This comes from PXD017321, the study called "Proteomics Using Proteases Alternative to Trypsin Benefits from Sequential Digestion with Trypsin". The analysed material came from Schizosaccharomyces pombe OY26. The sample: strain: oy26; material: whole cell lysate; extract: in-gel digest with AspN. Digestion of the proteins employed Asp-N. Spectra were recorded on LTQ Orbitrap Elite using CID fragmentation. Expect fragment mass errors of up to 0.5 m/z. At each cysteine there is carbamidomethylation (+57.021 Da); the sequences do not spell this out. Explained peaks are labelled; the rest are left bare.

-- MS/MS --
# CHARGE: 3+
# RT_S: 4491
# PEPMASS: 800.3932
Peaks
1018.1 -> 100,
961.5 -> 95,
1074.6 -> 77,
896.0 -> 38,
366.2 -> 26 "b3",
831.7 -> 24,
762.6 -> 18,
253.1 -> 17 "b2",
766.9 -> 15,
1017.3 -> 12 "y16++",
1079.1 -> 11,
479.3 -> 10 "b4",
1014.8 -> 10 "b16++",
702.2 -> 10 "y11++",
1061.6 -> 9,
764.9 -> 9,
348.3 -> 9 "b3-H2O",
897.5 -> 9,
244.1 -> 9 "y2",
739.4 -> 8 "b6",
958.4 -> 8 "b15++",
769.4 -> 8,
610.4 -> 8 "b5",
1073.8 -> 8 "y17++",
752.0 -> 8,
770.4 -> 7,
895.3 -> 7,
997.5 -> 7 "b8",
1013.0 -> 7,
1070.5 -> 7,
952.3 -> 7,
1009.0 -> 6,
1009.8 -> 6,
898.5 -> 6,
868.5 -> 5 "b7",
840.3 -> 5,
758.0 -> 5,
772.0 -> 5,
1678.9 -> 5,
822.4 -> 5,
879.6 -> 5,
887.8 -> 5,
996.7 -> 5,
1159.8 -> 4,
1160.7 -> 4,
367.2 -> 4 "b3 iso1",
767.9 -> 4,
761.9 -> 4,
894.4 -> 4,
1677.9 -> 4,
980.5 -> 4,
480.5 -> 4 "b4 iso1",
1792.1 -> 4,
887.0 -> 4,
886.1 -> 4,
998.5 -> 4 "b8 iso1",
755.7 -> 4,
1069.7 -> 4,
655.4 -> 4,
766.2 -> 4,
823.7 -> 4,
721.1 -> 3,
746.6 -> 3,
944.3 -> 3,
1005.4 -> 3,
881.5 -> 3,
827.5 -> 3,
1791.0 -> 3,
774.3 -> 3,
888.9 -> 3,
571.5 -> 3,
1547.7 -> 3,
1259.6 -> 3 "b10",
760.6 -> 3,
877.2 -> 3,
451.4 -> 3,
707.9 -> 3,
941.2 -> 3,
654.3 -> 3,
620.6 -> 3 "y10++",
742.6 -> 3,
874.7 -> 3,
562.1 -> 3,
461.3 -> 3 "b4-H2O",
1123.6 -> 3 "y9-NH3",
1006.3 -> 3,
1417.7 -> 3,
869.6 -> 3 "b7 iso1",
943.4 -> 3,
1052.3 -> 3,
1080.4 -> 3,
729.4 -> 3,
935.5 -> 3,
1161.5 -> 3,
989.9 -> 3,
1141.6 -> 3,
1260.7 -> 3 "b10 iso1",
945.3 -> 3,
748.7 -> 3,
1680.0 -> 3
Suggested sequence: DHLLMEEEYVQNQERLKPQ
Estimated confidence: very strong, 99%
Modifications: none
Share of listed intensity explained: 21%
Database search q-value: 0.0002
Protein: 26S proteasome regulatory subunit 4 homolog (mts2, P36612)
Location: 77-95
Species: Schizosaccharomyces pombe
Residues whose order the peaks leave open: D1-H2, Q11-R15, P18-Q19